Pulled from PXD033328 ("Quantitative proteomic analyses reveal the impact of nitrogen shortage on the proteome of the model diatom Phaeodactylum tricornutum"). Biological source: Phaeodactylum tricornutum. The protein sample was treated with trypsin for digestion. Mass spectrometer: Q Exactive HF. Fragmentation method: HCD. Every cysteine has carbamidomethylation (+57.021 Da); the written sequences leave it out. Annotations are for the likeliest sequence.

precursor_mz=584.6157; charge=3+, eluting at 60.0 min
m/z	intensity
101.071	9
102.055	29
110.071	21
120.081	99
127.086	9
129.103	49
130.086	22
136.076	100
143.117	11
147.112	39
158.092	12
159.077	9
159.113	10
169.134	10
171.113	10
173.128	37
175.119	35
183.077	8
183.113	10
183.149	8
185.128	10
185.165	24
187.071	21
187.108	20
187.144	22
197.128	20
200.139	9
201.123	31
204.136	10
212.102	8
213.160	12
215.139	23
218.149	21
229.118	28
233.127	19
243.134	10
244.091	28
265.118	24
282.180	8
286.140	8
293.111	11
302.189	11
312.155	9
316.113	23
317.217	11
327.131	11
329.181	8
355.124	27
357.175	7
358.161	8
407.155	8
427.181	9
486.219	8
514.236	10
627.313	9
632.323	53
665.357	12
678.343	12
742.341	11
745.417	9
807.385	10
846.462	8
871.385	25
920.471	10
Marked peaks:
136.076	imm. Y
632.323	y6
129.103	y1-H2O
147.112	y1
201.123	y2-NH3
102.055	imm. E
265.118	a2
316.113	int(GEE)
130.086	y1-NH3
218.149	y2
317.217	y3
293.111	b2
159.113	y3(2+)
745.417	y7
200.139	y2-H2O
407.155	b3
846.462	y8
358.161	int(EEV)
Match: YENAEEVATIGEEVAK (prob. 0.99)
Mods: none
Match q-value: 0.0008
Organism: Phaeodactylum tricornutum
Neutral mass: 1750.825 Da
Order not fixed by the main ion series: Y1-E2, A4-A8, G11-E13